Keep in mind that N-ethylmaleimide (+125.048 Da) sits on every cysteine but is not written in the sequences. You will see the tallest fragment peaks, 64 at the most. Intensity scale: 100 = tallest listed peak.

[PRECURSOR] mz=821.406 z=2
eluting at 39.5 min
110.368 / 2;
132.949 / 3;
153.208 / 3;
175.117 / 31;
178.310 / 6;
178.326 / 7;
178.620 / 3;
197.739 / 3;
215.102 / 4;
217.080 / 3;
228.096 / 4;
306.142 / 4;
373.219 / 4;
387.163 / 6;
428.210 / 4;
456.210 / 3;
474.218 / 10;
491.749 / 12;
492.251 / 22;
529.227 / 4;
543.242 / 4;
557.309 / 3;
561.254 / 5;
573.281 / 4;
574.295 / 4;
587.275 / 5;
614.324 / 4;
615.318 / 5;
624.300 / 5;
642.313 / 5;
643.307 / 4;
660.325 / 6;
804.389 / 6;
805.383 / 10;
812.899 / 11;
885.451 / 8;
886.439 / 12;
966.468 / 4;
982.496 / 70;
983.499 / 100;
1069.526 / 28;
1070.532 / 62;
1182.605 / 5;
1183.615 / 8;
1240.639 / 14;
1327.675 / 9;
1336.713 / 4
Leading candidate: VDTSGLSPPSSGPSPTR
P(correct): 99%
Theoretical neutral mass: 1640.8006 Da
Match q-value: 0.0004
Observed mass: 1640.797 Da
Stretches of unproven order: V1-D2, T3-G5, P9-S11, P13-S14, P15-T16
Peaks accounted for:
175.117 → y(1)
215.102 → b(2)
373.219 → y(3)
491.749 → y(10) 2+
557.309 → y(5)
573.281 → b(6)
614.324 → y(6)
642.313 → b(7)-H2O
660.325 → b(7)
812.899 → p-NH3 2+
885.451 → y(9)
982.496 → y(10)
1069.526 → y(11)
1182.605 → y(12)

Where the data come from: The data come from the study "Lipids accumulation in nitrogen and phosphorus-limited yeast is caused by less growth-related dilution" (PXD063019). The study's record names Yarrowia lipolytica and Rhodotorula toruloides. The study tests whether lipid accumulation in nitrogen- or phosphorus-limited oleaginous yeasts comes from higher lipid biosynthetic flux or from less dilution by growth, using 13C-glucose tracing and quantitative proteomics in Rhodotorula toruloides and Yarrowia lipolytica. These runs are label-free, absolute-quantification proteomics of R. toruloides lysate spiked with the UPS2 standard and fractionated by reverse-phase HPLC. The protease here was trypsin. MS/MS fragmentation: HCD.